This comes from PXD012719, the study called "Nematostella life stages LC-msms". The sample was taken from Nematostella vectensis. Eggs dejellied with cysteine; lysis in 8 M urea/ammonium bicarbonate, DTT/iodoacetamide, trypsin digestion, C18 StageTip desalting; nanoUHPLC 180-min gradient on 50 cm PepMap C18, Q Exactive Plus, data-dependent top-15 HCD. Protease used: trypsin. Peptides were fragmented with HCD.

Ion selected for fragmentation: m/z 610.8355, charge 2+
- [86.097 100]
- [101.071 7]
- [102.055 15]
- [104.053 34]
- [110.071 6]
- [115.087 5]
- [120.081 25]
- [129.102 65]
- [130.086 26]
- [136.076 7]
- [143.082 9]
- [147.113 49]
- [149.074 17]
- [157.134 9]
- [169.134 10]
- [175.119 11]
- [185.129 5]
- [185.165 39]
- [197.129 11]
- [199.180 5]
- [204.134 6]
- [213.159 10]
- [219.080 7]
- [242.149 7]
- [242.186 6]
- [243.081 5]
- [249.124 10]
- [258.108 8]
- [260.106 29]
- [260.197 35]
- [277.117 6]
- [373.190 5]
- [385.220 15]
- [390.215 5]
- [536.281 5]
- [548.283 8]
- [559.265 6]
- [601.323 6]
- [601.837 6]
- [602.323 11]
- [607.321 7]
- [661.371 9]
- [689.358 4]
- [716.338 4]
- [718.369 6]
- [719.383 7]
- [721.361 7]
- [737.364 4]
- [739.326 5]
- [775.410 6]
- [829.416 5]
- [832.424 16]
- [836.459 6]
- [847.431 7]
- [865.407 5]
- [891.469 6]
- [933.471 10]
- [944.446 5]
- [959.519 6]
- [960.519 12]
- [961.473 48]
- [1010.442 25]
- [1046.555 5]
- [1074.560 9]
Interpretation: RIDYINGEIK [near certain, 99%]
Modifications: none; Formula: C54H89N15O17; Calculated mass: 1219.6561 Da; Precursor error: +0.3 ppm; Explained intensity: 52%; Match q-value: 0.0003; Source protein: Prefoldin subunit 6 (NEMVEDRAFT_v1g248362, A7T0K8); Location: 82-91; Organism: Nematostella vectensis; Precursor neutral mass: 1219.656 Da; Stretches of unproven order: R1-D3
What each peak is:
- 86.097: imm(L/I)
- 129.102: y1-H2O
- 147.113: y1
- 961.473: b8
- 260.197: y2
- 130.086: y1-NH3
- 832.424: b7
- 102.055: imm(E)
- 385.220: b3
- 602.323: parent-NH3++
- 933.471: y8-H2O
- 661.371: b5
- 1074.560: b9
- 548.283: b4
- 136.076: imm(Y)
- 242.186: y2-H2O
- 836.459: y7
- 775.410: b6
- 944.446: b8-NH3
- 1046.555: y9-H2O